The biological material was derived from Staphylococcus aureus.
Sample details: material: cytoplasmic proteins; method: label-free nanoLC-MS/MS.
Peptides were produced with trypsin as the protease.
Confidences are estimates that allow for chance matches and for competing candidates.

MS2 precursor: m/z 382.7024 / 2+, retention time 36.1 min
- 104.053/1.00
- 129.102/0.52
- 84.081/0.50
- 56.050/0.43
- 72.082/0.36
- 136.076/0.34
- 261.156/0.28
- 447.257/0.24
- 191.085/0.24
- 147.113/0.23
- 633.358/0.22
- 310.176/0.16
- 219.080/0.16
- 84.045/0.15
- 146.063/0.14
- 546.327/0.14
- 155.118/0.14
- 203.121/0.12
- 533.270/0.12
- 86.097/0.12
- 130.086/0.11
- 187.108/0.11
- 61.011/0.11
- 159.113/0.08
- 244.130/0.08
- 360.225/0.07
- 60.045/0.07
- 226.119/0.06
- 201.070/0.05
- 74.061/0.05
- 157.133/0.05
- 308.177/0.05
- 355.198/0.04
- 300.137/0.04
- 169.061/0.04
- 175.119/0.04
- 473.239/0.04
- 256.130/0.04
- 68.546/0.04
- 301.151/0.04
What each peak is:
147.11	y1
261.16	y2
360.23	y3
447.26	y4
546.33	y5
633.36	y6
219.08	b2
129.10	y1-H2O
130.09	y1-NH3
244.13	y2-NH3
308.18	y6-H2O(2+)
201.07	b2-H2O
300.14	b3-H2O
191.09	a2
159.11	int(SV-CO)
187.11	int(SV)
301.15	int(SVN)
60.05	imm. S
72.08	imm. V
84.08	imm. K-NH3
104.05	imm. M
Interpretation: MSVSVNK, 99%
Modifications: none; Calculated monoisotopic mass: 763.3898 Da; Share of listed intensity explained: 67%; Bond coverage: 6 of 6; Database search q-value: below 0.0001; Taxon: Staphylococcus aureus; Precursor neutral mass: 763.390 Da